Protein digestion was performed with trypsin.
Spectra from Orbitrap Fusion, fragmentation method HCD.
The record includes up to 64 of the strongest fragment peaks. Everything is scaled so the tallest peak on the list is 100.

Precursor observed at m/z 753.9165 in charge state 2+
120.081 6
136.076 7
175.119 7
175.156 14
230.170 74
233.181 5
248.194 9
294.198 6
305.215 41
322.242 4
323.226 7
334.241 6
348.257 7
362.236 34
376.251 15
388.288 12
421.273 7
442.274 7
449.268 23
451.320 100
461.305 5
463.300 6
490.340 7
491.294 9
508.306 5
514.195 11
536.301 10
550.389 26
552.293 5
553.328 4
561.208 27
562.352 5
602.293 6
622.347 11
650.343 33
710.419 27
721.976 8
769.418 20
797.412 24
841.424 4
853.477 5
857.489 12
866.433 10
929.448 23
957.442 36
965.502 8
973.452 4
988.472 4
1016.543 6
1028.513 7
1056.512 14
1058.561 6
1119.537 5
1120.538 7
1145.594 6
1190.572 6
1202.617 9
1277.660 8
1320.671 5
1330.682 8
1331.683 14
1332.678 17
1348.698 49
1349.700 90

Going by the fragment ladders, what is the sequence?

The neutral mass calculated from the precursor m/z 753.9165 and charge 2+ is 1505.818 Da.

y fragments, read from the C-terminus, starting with one water and one proton (19.018):
y1 451.320: +432.302 = K(+304.21)
y2 550.389: +99.069 = V
y3 710.419: +160.030 = C(+57.02)
y4 857.489: +147.070 = F
y6 1058.561: +201.072 = a gap that fits N + S (order open)
y7 1145.594: +87.033 = S
How far from the last y ion to MH+? 361.23 = G with the terminal +304.21

Reading from the N-terminal end, the b series starts at a proton (1.007):
b1 362.236: +361.229 = G with the terminal +304.21
b2 449.268: +87.032 = S
b3 536.301: +87.033 = S
b4 650.343: +114.042 = N
b5 797.412: +147.069 = F
b6 957.442: +160.030 = C(+57.02)
b7 1056.512: +99.070 = V
From the last b ion up to MH+ less water: 432.30 = K(+304.21)

Calculated mass 1505.816 Da; matched peptide (tmtpro)-GSSNFC(cam)VK(tmtpro).

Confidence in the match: 0.99
Assigned peaks:
- y(1), 451.320
- y(2), 550.389
- y(3), 710.419
- y(4), 857.489
- y(6), 1058.561
- y(7), 1145.594
- b(1), 362.236
- b(2), 449.268
- b(3), 536.301
- b(4), 650.343
- b(5), 797.412
- b(6), 957.442
- b(7), 1056.512
- a(1), 334.241
- a(2), 421.273
- a(3), 508.306
- a(4), 622.347
- a(5), 769.418
- a(6), 929.448
- a(7), 1028.513
- Imm-F, 120.081
- intact tag, 305.215